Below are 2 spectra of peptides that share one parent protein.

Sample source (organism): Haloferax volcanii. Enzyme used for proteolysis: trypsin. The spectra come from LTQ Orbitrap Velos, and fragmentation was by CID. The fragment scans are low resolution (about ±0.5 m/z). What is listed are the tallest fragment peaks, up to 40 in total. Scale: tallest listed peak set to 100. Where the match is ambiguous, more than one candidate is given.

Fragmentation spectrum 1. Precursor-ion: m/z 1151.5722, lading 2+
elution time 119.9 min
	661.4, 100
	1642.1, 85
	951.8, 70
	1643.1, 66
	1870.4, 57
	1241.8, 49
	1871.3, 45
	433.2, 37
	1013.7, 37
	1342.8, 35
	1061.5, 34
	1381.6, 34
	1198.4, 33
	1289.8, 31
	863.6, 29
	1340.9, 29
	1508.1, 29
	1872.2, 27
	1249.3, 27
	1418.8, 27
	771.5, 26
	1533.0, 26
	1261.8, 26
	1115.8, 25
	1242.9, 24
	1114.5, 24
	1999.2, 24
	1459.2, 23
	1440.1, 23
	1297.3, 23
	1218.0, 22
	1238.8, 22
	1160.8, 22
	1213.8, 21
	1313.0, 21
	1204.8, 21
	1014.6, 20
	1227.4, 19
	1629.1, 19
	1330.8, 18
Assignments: y3 = 433.2; y5 = 661.4; y7 = 863.6; y9 = 1061.5; y10 = 1160.8; y11 = 1289.8; y12 = 1418.8; y16++ = 951.8; b7 = 771.5; b9 = 1013.7; b11 = 1241.8; b12 = 1340.9; b13 = 1440.1; b15 = 1642.1; b18 = 1999.2; a11 = 1213.8; a12 = 1313.0; b9 13C = 1014.6; b11 13C = 1242.9; b15 13C = 1643.1
Sequence: AISEVRDIEEVVVSDLDEER
Reliability: 99%
Other possibilities: n/a

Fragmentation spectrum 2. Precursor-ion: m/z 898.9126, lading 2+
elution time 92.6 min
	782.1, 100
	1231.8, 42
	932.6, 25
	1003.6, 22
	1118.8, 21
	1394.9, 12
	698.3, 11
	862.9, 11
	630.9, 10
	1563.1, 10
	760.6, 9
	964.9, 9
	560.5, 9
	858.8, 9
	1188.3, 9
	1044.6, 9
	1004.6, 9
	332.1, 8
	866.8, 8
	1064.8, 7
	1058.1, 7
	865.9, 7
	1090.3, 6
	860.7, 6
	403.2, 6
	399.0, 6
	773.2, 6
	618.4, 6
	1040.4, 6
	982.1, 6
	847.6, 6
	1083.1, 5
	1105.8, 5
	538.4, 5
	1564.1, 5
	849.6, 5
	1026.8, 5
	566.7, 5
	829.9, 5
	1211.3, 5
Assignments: y7 = 760.6; y9 = 932.6; y10 = 1003.6; y11 = 1118.8; y12 = 1231.8; y13 = 1394.9; y13++ = 698.3; y15 = 1563.1; y15++ = 782.1; b3 = 332.1; b4 = 403.2; y15-H2O++ = 773.2; b8-H2O = 847.6; a5 = 538.4; y10 13C = 1004.6; y15 13C = 1564.1
Sequence: SM(ox)PAYLDAGDWDAAGIK
Reliability: 99%
Other possibilities: n/a

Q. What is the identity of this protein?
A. Alanine dehydrogenase (ala, A0A6C0UNH3).

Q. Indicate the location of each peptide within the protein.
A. SMPAYLDAGDWDAAGIK (56-72), AISEVRDIEEVVVSDLDEER (151-170).

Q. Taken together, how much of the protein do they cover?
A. Residue count: 37 covered of 331 total (11%).